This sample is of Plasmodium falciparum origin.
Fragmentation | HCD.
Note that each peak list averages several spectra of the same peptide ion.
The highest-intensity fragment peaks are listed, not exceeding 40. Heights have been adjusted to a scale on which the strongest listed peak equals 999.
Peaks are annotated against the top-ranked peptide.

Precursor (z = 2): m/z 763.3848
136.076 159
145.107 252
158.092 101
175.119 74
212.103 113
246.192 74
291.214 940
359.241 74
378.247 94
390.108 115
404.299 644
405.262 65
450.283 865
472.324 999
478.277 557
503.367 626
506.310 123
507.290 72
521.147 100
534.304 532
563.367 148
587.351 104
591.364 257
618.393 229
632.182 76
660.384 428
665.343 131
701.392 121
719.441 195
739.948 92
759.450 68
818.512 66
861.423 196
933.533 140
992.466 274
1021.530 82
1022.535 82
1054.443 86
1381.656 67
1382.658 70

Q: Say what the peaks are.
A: y_1 +R 175.119, y_3 +LA 359.241, y_4 +L 472.324, y_5 +D 587.351, y_6 +N 701.392, y_7 +C[Carbamidomethyl] 861.423, y_8 +M 992.466, b_2 +[iTRAQ4plex]-FL 405.262, b_3 +E 534.304, b_4 +M 665.343, b_7 +C[Carbamidomethyl]ND 1054.443, y_1-NH3 158.092, a_3 506.310, C[Carbamidomethyl]ND internal 390.108, MC[Carbamidomethyl]ND internal 521.147, tag ion 145.107

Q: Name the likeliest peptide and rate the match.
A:
1) [iTRAQ4plex]-FLEMC[Carbamidomethyl]NDLLAR	confident, 99%

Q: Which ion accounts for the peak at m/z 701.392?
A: m/z 701.392 corresponds to y_6, i.e. the last 6 residues (NDLLAR), charge 1+.

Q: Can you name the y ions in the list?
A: y1, y3, y4, y5, y6, y7 and y8.

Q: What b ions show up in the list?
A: b2, b3, b4 and b7.